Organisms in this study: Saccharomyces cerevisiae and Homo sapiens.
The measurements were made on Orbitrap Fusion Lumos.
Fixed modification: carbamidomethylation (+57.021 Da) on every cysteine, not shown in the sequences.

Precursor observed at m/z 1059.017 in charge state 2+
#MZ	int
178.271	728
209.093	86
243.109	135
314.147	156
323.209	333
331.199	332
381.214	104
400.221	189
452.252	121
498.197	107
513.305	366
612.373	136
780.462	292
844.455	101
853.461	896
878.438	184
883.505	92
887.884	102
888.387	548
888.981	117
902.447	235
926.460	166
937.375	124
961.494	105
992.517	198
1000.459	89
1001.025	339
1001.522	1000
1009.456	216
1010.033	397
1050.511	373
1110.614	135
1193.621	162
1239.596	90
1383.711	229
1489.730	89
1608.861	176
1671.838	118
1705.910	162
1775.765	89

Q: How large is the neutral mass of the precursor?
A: A neutral mass of 2116.019 Da follows from (m/z − 1.00728) × 2.

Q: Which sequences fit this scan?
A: QNAPPKGTDTQTPAVLS[Phospho]PSK [95%]

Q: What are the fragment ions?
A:
- y3 +PSK, 331.199
- y4 +S[Phospho], 498.197
- y8, 878.438
- y17++, 902.447
- b2 +QN, 243.109
- b3 +A, 314.147
- b12, 1239.596
- y4-H3PO4, 400.221
- y5-H3PO4, 513.305
- y6-H3PO4, 612.373
- y8-H3PO4, 780.462
- y11-H3PO4, 1110.614
- y14-H3PO4, 1383.711
- y16-H3PO4, 1608.861
- y17-H3PO4, 1705.910
- y17-H3PO4++, 853.461
- y18-H3PO4++, 888.981
- b15-NH3, 1489.730
- parent-H3PO4++, 1010.033
- parent-NH3++, 1050.511
- internal PPK, 323.209

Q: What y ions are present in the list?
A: y3, y4, y8 and y17.

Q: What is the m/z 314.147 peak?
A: The ion b3 gives the peak at m/z 314.147; it corresponds to the first 3 residues (QNA), charge 1+.

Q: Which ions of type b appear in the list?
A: b2, b3 and b12.